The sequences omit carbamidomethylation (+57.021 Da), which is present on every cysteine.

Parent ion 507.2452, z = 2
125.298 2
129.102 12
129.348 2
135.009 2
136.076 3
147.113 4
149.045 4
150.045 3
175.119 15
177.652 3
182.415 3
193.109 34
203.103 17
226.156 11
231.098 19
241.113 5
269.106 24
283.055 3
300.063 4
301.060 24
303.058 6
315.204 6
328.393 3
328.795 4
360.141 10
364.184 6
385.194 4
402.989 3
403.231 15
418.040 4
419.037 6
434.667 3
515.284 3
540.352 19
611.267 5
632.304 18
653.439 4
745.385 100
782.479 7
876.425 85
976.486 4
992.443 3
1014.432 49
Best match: HMINDVER
Posterior probability: 99%
Other possibilities: none in contention
Modifications: none
Chemical formula: C41H68N14O14S
Calculated mass: 1012.4760 Da
Precursor mass error: -0.2 ppm
What each peak is: y1 (175.119) | a2 (241.113) | b2 (269.106) | b3-18 (364.184) | y3 (403.231) | b5 (611.267) | y5 (632.304) | y6 (745.385) | y7 (876.425)

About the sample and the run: Organisms in this study: Spodoptera frugiperda and Trichoplusia ni. Sample conditions: strain: High Five; material: cells; extract: tryptic peptides, high pH reversed-phase prefractionated; method: MaxQuant Andromeda peak list, HCD FTMS. The proteins were cleaved with trypsin. Fragment peaks have been charge-reduced to 1+ wherever their charge could be determined.